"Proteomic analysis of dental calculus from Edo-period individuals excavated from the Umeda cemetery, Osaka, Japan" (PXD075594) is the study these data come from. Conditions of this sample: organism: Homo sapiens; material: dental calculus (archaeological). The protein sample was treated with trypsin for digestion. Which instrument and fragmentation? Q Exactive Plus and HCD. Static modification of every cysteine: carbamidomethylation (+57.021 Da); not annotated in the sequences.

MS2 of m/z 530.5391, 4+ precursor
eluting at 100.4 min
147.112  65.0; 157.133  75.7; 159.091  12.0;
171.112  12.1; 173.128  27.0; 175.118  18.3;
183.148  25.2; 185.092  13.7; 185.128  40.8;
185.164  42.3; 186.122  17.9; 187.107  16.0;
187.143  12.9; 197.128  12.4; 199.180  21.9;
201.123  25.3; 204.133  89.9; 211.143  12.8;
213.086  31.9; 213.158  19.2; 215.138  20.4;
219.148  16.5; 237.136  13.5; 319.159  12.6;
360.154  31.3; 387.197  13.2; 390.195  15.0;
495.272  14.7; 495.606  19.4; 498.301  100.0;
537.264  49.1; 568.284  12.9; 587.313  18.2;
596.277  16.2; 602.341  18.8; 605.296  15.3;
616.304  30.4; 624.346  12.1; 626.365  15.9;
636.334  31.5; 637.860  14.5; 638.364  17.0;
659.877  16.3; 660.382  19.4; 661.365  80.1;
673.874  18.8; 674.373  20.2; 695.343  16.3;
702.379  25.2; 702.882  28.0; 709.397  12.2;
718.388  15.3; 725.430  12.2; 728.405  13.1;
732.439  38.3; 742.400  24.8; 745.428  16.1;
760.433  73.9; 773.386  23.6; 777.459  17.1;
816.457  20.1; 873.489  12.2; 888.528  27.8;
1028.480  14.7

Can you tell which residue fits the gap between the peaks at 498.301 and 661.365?
The gap comes to 163.064. The residue that fits is tyrosine (Y), residue mass 163.063.

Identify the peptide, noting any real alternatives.
RILN[+0.9840]YVKPDFVHVFADGK
P(correct): 0.95

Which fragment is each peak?
m/z 498.301: b4
m/z 204.133: y2
m/z 661.365: b5
m/z 760.433: b6
m/z 147.112: y1
m/z 537.264: y5
m/z 732.439: a6
m/z 213.086: int PD
m/z 636.334: y6
m/z 360.154: int PDF
m/z 616.304: y11++
m/z 888.528: b7
m/z 742.400: b12++
m/z 773.386: y7
m/z 674.373: b11++ M+1
m/z 495.606: b12+++ M+1
m/z 673.874: b11++
m/z 186.122: y2-H2O
m/z 596.277: int PDFVH
m/z 187.107: y2-NH3
m/z 390.195: y4
m/z 495.272: b12+++
m/z 185.092: int PD-CO
m/z 237.136: int VH
m/z 387.197: y7++
m/z 319.159: y3
m/z 624.346: b10++